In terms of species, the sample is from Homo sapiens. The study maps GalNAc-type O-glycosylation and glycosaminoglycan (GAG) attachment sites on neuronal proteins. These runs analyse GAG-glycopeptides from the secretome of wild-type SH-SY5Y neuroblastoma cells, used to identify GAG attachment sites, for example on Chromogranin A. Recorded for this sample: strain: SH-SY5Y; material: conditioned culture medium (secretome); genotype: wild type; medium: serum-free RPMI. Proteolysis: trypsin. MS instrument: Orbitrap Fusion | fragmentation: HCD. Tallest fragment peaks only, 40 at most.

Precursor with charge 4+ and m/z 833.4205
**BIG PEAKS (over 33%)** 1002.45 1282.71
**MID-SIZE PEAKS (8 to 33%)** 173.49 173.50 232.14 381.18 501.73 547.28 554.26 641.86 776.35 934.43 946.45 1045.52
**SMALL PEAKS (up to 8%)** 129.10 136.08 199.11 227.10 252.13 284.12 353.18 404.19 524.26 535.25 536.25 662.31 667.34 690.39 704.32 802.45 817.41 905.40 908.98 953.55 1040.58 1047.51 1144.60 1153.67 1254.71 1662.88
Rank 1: NKVNRLLDSLEPPGEPGPSTNIPENDTVDGR
Probability correct: 0.90
Runners-up: none
PTMs: none; Calculated monoisotopic mass: 3329.6488 Da; Matched intensity: 73%; Bond coverage: 13 of 30; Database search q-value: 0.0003; From protein: Protein TFG (TFG, Q92734); Precursor neutral mass: 3329.653 Da; Order not shown by the fragments: N1-D8, P13-E15, P16-G17, P18-I22, T27-D29, G30-R31
Explained peaks:
199.11,int EP-CO
227.10,int EP
232.14,y2
252.13,int PPG
284.12,int PGE
381.18,int EPPG
501.73,y9++
535.25,int PPGEPG
547.28,y5
554.26,int PGPSTN
641.86,b11++
662.31,y6
690.39,b12++
776.35,y7
905.40,y8
908.98,b17++
953.55,b8
1002.45,y9
1040.58,b9
1153.67,b10
1254.71,a11
1282.71,b11
1662.88,b15